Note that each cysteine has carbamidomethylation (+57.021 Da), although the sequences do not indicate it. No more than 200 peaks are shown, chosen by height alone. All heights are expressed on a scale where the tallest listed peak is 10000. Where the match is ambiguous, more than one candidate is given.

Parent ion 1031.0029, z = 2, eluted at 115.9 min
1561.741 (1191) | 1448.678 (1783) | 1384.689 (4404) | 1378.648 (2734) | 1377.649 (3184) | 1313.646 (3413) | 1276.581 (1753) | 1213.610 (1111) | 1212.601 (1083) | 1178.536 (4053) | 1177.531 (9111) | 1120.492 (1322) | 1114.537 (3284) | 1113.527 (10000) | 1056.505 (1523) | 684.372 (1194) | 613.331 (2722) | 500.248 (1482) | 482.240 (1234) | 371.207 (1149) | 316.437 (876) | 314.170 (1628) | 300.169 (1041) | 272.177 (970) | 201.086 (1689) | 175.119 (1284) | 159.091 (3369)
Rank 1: EALWLATVGGAQALNM[Oxidation]EDR
Confidence: 0.99
Molecular formula: C88H141N25O30S
Calculated monoisotopic mass: 2059.9997 Da
Intensity explained: 92%
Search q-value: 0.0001
Organism: Chlamydomonas reinhardtii
Residues the ladder does not order: E1-A2, G10-D18
Identified fragments:
y1 175.119
y10 1120.492
y11 1177.531
y12 1276.581
y13 1377.649
y14 1448.678
y15 1561.741
b2 201.086
b3 314.170
b4 500.248
b5 613.331
b6 684.372
y10-64 1056.505
y11-64 1113.527
y12-64 1212.601
y13-64 1313.646
b4-18 482.240
internal LW-28 272.177
internal LW 300.169
internal ALW 371.207
imm(W) 159.091
y11-64+i 1114.537
y11+i 1178.536
y12-64+i 1213.610
y13+i 1378.648

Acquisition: Sample: Chlamydomonas reinhardtii. Experimental condition: material: soluble secretome of mating gametes; extract: SDS-PAGE gel slice, tryptic digest. The peptides result from digestion with trypsin. Measured on Orbitrap Fusion.